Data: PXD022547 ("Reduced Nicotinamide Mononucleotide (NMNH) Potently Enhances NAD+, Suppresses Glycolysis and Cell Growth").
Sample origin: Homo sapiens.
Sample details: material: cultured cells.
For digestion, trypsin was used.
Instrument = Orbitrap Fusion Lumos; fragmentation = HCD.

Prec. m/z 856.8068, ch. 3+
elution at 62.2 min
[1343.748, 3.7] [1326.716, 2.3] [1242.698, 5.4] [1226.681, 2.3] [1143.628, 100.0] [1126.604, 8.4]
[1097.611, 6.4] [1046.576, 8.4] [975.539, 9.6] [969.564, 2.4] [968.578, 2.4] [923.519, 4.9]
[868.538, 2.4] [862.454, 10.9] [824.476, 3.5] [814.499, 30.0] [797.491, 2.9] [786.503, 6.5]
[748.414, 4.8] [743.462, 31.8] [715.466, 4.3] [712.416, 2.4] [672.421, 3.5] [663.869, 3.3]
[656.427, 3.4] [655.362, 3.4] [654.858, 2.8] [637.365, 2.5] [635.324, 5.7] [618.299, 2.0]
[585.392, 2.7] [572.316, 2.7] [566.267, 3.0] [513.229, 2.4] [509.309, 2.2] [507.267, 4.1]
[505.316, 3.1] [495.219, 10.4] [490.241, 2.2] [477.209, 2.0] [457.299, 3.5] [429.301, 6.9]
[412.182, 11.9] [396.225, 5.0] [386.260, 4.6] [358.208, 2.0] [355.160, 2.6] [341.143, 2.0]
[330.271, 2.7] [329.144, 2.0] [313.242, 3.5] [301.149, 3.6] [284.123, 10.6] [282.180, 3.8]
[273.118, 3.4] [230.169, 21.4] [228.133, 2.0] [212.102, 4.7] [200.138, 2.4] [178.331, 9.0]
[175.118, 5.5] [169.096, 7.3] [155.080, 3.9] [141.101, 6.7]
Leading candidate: ASNIK(tmt)APGEQTVPALNLQNAFR
Chance of being right: 99%
Modifications: a TMT 6/10/11-plex tag on K5
Monoisotopic mass: 2567.4023 Da
Mass error: -1.4 ppm
Explained intensity: 83%
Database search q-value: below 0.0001
Protein match: FACT complex subunit SPT16 (SUPT16H, Q9Y5B9)
Order not fixed by the main ion series: A1-N3, I4-K5, P7-G8, N19-F21
Labelled peaks:
ion	m/z
y1	175.118
y4	507.267
y5	635.324
y6	748.414
y7	862.454
y8	975.539
y9	1046.576
y10	1143.628
y10^2+	572.316
y11	1242.698
y12	1343.748
b3	273.118
b5	743.462
b6	814.499
b8	968.578
b9	1097.611
b11	1326.716
b11^2+	663.869
y4-NH3	490.241
y5-NH3	618.299
y10-NH3	1126.604
b11-H2O^2+	654.858
b11-NH3^2+	655.362
a5	715.466
a6	786.503
int AP-CO	141.101
int PG	155.080
int AP	169.096
int NI-CO	200.138
int NI	228.133
int PAL	282.180
int PGE	284.123
int APGE	355.160
int PALN	396.225
int PGEQ	412.182
int K(tmt)A	429.301
int PALNL	509.309
int PGEQT	513.229
int NIK(tmt)	585.392
int PALNLQ	637.365
int NIK(tmt)A	656.427
int SNIK(tmt)	672.421
tag ion	230.169